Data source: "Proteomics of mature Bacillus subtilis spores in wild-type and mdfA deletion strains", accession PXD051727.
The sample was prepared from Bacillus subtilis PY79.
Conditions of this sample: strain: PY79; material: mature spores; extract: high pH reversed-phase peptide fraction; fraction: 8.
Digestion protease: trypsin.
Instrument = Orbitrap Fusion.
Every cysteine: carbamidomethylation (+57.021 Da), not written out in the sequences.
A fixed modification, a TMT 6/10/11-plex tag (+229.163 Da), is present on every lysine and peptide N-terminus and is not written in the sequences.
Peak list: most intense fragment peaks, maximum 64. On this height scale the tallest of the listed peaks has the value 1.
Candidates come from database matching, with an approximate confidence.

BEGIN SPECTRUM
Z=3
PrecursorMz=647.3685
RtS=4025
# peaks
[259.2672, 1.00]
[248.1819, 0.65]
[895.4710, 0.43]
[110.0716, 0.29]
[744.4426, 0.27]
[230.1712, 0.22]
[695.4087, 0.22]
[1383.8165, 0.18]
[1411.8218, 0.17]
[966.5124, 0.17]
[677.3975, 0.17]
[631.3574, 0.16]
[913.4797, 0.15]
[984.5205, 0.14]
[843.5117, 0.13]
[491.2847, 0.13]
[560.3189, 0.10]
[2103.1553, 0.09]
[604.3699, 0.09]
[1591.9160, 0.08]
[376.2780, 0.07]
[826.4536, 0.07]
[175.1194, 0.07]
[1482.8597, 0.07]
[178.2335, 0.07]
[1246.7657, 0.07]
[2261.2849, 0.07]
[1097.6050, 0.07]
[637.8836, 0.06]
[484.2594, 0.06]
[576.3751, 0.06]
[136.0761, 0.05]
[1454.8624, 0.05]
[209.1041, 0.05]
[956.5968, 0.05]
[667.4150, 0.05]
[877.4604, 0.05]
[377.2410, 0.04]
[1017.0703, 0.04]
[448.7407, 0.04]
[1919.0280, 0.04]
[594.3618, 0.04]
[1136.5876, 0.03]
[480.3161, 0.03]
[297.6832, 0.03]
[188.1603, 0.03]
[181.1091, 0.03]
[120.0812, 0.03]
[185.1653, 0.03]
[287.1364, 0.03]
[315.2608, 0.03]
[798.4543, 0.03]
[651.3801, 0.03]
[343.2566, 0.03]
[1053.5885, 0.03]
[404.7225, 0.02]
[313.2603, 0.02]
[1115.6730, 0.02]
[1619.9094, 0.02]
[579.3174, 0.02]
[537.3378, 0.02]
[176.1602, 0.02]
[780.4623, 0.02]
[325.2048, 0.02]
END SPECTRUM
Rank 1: LHGGTMSALVIASQAVR [99%]
Modified residues: only the fixed ones; Calculated monoisotopic mass: 1939.0876 Da; Cleavages seen: 14 of 16; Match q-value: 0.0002; Organism: Bacillus subtilis; Precursor neutral mass: 1939.084 Da
Interpreted peaks: Imm-H 110.0716, y1 175.1194, cleaved tag 230.1712, int ASQ 287.1364, b4++ 297.6832, a1 315.2608, b1 343.2566, b6-H2O++ 404.7225, b2 480.3161, b3 537.3378, y5 560.3189, b4 594.3618, y6 631.3574, a5 667.4150, b5-H2O 677.3975, b5 695.4087, y7 744.4426, b14++ 798.4543, b6 826.4536, y8 843.5117, b7-H2O 895.4710, b7 913.4797, y9 956.5968, b8-H2O 966.5124, b8 984.5205, b9 1097.6050